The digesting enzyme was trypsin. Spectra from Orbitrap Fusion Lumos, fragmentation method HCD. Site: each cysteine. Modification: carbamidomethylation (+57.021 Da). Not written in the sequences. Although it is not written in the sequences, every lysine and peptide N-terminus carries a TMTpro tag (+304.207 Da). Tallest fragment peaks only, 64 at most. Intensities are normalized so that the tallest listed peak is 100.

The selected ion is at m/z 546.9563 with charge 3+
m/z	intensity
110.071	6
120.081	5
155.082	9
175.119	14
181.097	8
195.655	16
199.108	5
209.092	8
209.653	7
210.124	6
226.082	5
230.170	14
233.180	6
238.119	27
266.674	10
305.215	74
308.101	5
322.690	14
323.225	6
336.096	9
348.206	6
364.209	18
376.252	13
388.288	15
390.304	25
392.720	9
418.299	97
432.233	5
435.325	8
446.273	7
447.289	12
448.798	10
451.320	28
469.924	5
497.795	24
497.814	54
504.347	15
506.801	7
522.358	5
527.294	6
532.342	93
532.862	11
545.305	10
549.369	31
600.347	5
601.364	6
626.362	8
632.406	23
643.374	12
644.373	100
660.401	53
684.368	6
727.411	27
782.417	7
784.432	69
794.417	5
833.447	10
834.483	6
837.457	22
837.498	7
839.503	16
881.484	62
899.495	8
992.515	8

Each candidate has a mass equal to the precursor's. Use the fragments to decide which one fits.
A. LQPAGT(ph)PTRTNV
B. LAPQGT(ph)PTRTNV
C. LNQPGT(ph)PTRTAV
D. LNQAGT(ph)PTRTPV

C: LNQPGT(ph)PTRTAV.

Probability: 0.99
Fragment assignments: 446.273 y4, 644.373 y6, 322.690 y6 2+, 418.299 b1, 532.342 b2, 660.401 b3, 626.362 y6-H2O, 727.411 y7-H3PO4, 364.209 y7-H3PO4 2+, 784.432 y8-H3PO4, 392.720 y8-H3PO4 2+, 881.484 y9-H3PO4, 643.374 b3-NH3, 390.304 a1, 504.347 a2, 632.406 a3, 155.082 PG internal, 181.097 PT-H2O internal, 199.108 PT internal, 336.096 PGT(ph) internal, 527.294 PTRTA internal, 305.215 intact tag